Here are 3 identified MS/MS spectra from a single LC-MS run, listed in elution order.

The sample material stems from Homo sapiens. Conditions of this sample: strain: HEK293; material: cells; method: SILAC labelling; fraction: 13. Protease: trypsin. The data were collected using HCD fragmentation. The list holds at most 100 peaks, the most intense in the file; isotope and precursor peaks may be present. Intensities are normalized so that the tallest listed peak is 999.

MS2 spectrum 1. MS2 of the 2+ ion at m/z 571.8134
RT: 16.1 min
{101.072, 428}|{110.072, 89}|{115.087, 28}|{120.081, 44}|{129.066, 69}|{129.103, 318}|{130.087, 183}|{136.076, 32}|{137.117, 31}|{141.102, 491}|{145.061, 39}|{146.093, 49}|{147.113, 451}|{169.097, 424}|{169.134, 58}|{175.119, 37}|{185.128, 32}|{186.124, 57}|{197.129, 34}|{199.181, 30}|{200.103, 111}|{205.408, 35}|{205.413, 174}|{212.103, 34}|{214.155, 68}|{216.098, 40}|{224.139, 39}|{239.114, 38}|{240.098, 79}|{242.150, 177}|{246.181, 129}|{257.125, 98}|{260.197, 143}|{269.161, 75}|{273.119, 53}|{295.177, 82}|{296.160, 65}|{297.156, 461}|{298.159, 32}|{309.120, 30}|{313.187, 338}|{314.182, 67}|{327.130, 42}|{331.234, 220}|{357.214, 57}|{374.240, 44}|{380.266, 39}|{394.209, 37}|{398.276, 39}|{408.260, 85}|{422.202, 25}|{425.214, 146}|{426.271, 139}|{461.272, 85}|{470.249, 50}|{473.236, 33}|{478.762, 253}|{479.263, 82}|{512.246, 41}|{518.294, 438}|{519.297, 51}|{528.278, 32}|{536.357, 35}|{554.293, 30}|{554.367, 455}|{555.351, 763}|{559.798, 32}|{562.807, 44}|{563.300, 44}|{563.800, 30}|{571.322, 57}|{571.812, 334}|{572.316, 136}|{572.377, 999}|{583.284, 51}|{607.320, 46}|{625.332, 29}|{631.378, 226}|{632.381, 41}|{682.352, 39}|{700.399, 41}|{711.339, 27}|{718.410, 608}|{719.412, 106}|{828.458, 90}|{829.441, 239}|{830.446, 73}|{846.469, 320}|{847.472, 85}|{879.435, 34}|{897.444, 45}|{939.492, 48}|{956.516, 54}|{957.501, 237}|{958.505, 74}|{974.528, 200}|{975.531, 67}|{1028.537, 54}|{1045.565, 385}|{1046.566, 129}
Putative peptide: PAQQSLGSQVK - almost certain, 99%
Monoisotopic mass: 1141.6091 Da
Matched intensity: 62%
Organism: Homo sapiens
Annotated peaks:
ion	m/z
Imm-Q	101.072
y1-H2O	129.103
y1-NH3	130.087
a2	141.102
int(GS)	145.061
y1	147.113
b2	169.097
int(AQ)	200.103
int(QS)	216.098
y2	246.181
int(QQ)	257.125
a3	269.161
int(GSQ)	273.119
b3	297.156
b3 13C	298.159
y3-NH3	357.214
y3	374.240
b4	425.214
y4	461.272
y9-H2O++	478.762
y9-H2O++ 13C	479.263
b5	512.246
y5	518.294
y5 13C	519.297
precursor-H2O++	562.807
precursor-NH3++	563.300
precursor-NH3++ 13C	563.800
precursor++	571.812
precursor++ 13C	572.316
b6-H2O	607.320
b6	625.332
y6	631.378
y6 13C	632.381
b7	682.352
y7-H2O	700.399
y7	718.410
y7 13C	719.412
y8-H2O	828.458
y8-NH3	829.441
y8-NH3 13C	830.446
y8	846.469
y8 13C	847.472
b9-H2O	879.435
b9	897.444
y9-H2O	956.516
y9-NH3	957.501
y9-NH3 13C	958.505
y9	974.528
y9 13C	975.531
y10-NH3	1028.537
y10	1045.565
y10 13C	1046.566

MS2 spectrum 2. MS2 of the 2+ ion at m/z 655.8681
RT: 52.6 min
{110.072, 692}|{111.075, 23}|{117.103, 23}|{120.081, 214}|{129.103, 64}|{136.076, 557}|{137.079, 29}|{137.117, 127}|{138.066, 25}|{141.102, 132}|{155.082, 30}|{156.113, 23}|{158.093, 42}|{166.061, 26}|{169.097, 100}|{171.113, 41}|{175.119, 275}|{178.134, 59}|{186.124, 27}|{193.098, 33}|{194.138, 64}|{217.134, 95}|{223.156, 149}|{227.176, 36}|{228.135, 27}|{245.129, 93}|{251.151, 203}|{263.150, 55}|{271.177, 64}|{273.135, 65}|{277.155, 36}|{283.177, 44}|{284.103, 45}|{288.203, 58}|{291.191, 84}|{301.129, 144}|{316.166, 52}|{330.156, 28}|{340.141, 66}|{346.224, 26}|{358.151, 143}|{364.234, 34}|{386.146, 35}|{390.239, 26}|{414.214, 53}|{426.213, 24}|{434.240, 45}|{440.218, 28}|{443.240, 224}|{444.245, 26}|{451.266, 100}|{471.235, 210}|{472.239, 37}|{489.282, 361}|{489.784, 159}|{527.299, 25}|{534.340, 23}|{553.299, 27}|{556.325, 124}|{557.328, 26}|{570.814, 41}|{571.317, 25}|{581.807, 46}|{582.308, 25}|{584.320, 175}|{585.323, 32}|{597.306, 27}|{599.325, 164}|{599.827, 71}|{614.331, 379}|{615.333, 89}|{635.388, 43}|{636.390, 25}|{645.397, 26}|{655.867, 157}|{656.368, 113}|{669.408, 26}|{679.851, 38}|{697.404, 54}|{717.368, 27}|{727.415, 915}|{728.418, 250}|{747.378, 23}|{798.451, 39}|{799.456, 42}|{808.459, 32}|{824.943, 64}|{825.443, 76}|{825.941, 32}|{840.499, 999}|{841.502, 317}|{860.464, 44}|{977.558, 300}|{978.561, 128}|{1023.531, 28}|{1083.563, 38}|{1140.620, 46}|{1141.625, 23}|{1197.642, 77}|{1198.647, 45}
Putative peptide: IGYHLLYYLR - almost certain, 99%
Monoisotopic mass: 1309.7183 Da
Matched intensity: 80%
Organism: Homo sapiens
Annotated peaks:
ion	m/z
Imm-H	110.072
Imm-H 13C	111.075
Imm-Y	136.076
Imm-Y 13C	137.079
y1-NH3	158.093
b2	171.113
y1	175.119
int(HL-CO)	223.156
int(LL)	227.176
int(HL)	251.151
y2-NH3	271.177
int(YH-CO)	273.135
int(LY)	277.155
y2	288.203
int(YH)	301.129
b3-H2O	316.166
int(GYH)	358.151
int(HLL)	364.234
int(LLY)	390.239
int(YHL)	414.214
y3-NH3	434.240
int(LYY)	440.218
a4	443.240
a4 13C	444.245
y3	451.266
b4	471.235
b4 13C	472.239
y7++	489.282
y7++ 13C	489.784
int(YHLL)	527.299
int(LLYY)	553.299
a5	556.325
a5 13C	557.328
y8++	570.814
y8++ 13C	571.317
b5	584.320
b5 13C	585.323
y4-NH3	597.306
y9++	599.325
y9++ 13C	599.827
y4	614.331
y4 13C	615.333
precursor++	655.867
precursor++ 13C	656.368
a6	669.408
b6	697.404
y5	727.415
y5 13C	728.418
y6	840.499
y6 13C	841.502
b7	860.464
y7	977.558
y7 13C	978.561
b8	1023.531
y8	1140.620
y8 13C	1141.625
y9	1197.642
y9 13C	1198.647

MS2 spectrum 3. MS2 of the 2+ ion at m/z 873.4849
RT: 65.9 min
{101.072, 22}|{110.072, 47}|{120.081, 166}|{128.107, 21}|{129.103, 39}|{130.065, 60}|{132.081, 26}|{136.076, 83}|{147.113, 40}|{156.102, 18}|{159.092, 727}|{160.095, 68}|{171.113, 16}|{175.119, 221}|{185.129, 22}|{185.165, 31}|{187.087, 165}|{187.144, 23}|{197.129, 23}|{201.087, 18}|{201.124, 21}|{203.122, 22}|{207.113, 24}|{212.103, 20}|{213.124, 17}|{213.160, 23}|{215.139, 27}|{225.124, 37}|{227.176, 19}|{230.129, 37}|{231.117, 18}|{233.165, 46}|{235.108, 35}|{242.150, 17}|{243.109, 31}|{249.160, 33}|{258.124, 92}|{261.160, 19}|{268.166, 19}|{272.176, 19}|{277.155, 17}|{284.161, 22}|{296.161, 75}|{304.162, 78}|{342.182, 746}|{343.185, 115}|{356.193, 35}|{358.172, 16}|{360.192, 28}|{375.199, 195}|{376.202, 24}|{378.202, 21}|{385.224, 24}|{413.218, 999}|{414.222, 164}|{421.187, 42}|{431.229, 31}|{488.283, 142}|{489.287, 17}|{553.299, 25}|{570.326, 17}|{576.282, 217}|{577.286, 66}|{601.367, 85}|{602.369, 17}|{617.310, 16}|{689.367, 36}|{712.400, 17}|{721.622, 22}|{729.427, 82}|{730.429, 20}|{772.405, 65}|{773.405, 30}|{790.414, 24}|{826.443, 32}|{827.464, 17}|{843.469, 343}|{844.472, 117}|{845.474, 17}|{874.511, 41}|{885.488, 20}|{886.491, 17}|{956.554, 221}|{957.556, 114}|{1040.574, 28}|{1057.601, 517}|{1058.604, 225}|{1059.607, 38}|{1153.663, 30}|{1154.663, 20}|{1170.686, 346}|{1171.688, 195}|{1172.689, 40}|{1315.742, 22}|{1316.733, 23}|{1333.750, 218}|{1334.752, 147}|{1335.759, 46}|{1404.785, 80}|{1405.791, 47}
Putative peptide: (ac)-LWAYLTINQLLAER - almost certain, 99%
Monoisotopic mass: 1744.9512 Da
Matched intensity: 87%
Organism: Homo sapiens
Annotated peaks:
ion	m/z
Imm-Q	101.072
a1	128.107
Imm-Y	136.076
b1	156.102
Imm-W	159.092
Imm-W 13C	160.095
y1	175.119
int(LA)	185.129
int(LT-CO)	187.144
int(LT-H2O)	197.129
int(AE)	201.087
int(AY-CO)	207.113
int(LT)	215.139
int(LL)	227.176
int(WA-CO)	230.129
int(AY)	235.108
int(QL)	242.150
int(NQ)	243.109
int(YL-CO)	249.160
int(WA)	258.124
int(YL)	277.155
y2	304.162
b2	342.182
b2 13C	343.185
int(INQ)	356.193
y3-NH3	358.172
int(YLT-H2O)	360.192
y3	375.199
y3 13C	376.202
int(YLT)	378.202
a3	385.224
b3	413.218
b3 13C	414.222
int(WAY)	421.187
y4	488.283
y4 13C	489.287
b4	576.282
b4 13C	577.286
y5	601.367
y5 13C	602.369
b5	689.367
y6-NH3	712.400
y6	729.427
y6 13C	730.429
b6-H2O	772.405
b6-H2O 13C	773.405
b6	790.414
y7-NH3	826.443
y7	843.469
y7 13C	844.472
y7 13C2	845.474
b7-H2O	885.488
b7-H2O 13C	886.491
y8	956.554
y8 13C	957.556
y9-NH3	1040.574
y9	1057.601
y9 13C	1058.604
y9 13C2	1059.607
y10-NH3	1153.663
y10-NH3 13C	1154.663
y10	1170.686
y10 13C	1171.688
y10 13C2	1172.689
y11-H2O	1315.742
y11-NH3	1316.733
y11	1333.750
y11 13C	1334.752
y11 13C2	1335.759
y12	1404.785
y12 13C	1405.791